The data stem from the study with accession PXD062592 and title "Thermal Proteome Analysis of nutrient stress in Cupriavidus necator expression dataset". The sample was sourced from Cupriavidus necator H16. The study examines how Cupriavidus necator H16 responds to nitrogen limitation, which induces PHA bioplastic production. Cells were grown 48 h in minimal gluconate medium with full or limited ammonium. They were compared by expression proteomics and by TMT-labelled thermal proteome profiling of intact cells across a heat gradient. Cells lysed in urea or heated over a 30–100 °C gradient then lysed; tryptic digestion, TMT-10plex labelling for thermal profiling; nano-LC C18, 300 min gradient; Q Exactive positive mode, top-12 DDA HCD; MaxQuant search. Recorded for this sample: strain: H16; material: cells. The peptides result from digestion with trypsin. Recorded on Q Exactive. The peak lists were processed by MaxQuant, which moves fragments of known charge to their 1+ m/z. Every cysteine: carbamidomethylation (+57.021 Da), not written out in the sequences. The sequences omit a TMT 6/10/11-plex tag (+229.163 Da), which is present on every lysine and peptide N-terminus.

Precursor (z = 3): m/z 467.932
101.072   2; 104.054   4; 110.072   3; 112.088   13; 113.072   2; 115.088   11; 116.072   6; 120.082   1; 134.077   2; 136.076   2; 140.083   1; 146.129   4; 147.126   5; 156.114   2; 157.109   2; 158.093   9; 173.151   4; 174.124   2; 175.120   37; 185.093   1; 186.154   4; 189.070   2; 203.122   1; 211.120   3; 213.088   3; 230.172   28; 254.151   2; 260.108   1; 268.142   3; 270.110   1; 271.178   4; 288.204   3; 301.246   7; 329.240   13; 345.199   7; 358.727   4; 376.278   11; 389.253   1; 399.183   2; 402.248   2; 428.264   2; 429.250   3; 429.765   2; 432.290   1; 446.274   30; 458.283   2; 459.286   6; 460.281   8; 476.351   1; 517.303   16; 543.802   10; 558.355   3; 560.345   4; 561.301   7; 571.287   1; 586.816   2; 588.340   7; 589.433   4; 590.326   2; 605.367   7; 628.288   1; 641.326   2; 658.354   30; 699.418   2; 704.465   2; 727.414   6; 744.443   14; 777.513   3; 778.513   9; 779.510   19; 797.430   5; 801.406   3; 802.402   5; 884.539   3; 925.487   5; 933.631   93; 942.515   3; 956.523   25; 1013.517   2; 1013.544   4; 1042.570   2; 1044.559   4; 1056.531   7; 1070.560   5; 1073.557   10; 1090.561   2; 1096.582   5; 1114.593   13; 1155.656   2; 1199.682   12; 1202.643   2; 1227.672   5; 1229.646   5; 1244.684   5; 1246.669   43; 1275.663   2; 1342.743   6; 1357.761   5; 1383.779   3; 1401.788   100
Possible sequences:
  VMGARPDGTLR, probability 99%
PTMs: only the fixed ones; Chemical formula: C56[13C]4H105N18[15N]O17S; Monoisotopic mass: 1400.7761 Da; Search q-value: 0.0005; From protein: Nitrous-oxide reductase (nosZ, Q59105); Observed mass: 1400.774 Da
Peak assignments: 175.120 -> y1 | 288.204 -> y2 | 389.253 -> y3 | 446.274 -> y4 | 561.301 -> y5 | 658.354 -> y6 | 942.515 -> y9 | 1073.557 -> y10 | 329.240 -> b1 | 460.281 -> b2 | 517.303 -> b3 | 588.340 -> b4 | 744.443 -> b5 | 956.523 -> b7 | 1013.544 -> b8 | 1114.593 -> b9 | 1227.672 -> b10 | 157.109 -> y1-H2O | 158.093 -> y1-NH3 | 271.178 -> y2-NH3 | 428.264 -> y4-H2O | 429.250 -> y4-NH3 | 641.326 -> y6-NH3 | 797.430 -> y7-NH3 | 925.487 -> y9-NH3 | 1056.531 -> y10-NH3 | 727.414 -> b5-NH3 | 1096.582 -> b9-H2O | 301.246 -> a1 | 432.290 -> a2 | 560.345 -> a4 | 1199.682 -> a10 | 1401.788 -> prec | 260.108 -> int(MGA) | 270.110 -> int(PDG) | 104.054 -> imm(M) | 112.088 -> imm(R-NH3) | 230.172 -> intact tag